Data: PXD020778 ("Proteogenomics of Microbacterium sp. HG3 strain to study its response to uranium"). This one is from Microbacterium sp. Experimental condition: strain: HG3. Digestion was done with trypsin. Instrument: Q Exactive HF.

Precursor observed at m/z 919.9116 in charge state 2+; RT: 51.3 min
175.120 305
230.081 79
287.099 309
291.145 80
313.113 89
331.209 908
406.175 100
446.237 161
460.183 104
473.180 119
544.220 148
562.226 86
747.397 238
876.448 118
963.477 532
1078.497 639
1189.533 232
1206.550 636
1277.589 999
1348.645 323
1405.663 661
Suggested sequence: DGGGFGAAQDSESTIDGVR (very high, 99%)
Modified residues: none | Elemental formula: C74H115N23O32 | Theoretical neutral mass: 1837.8078 Da | Error: +0.4 ppm | Matched intensity: 95% | Bonds covered: 13 of 18 | Source protein: Thioredoxin domain-containing protein (F6W70_04505, A0AAD3X437) | Residues: 299-317 | Observed mass: 1837.809 Da | Order taken from the database: D1-G3, S13-I15, G17-V18
Peaks accounted for:
y1: 175.12
b3: 230.08
b4: 287.10
y3: 331.21
y4: 446.24
b6-H2O: 473.18
b7-H2O: 544.22
b7: 562.23
y7: 747.40
y8: 876.45
y9: 963.48
y10: 1078.50
y11-NH3: 1189.53
y11: 1206.55
y12: 1277.59
y13: 1348.65
y14: 1405.66